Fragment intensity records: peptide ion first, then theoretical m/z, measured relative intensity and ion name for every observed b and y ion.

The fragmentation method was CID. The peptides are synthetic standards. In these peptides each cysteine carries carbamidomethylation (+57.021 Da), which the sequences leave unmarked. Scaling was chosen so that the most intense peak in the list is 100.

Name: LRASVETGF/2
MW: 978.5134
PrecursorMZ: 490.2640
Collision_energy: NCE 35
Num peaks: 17
166.086 50 y1
223.108 47 y2
270.192 7 b2
324.155 65 y3
328.690 1 b6++
341.230 2 b3
379.214 4 b7++
407.725 29 b8++
428.262 7 b4
453.198 21 y4
527.330 39 b5
552.266 4 y5
639.298 2 y6
656.373 100 b6
710.336 9 y7
757.420 89 b7
814.442 93 b8

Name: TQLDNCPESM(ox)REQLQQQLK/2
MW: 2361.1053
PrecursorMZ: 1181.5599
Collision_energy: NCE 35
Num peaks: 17
516.314 8 y4
644.373 8 y5
757.457 8 y6
815.914 8 y13++
885.515 8 y7
895.930 8 y14++
952.951 100 y15++
958.393 17 b8
1010.465 17 y16++
1051.965 25 b17++
1067.007 8 y17++
1108.507 25 b18++
1404.726 25 y11
1605.663 17 b13
1630.822 17 y13
1718.747 17 b14
1846.806 17 b15

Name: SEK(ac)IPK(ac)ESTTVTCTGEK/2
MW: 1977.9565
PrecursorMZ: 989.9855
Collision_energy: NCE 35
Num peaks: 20
387.187 21 b3
500.271 15 b4
594.255 2 y5
695.303 13 y6
740.353 13 y13++
767.430 2 b6
794.371 3 y7
796.895 4 y14++
881.948 5 y15++
895.419 4 y8
896.472 5 b7
1083.499 8 y10
1084.552 3 b9
1185.600 2 b10
1212.541 6 y11
1284.668 6 b11
1382.647 1 y12
1385.716 2 b12
1479.700 100 y13
1592.784 5 y14

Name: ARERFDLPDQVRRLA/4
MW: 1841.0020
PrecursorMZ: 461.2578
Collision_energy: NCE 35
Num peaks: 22
228.146 1 b2
257.148 4 b4++
307.708 1 y5++
318.854 4 y8+++
357.188 2 b3
359.240 2 y3
371.738 73 y6++
388.196 61 b6++
429.251 4 y7++
443.914 100 y11+++
444.738 14 b7++
477.778 22 y8++
493.264 1 b8++
495.948 8 y12+++
515.341 7 y4
534.320 32 y9++
538.962 11 y13+++
547.297 3 b13+++
550.778 58 b9++
591.833 7 y10++
614.807 7 b10++
665.367 4 y11++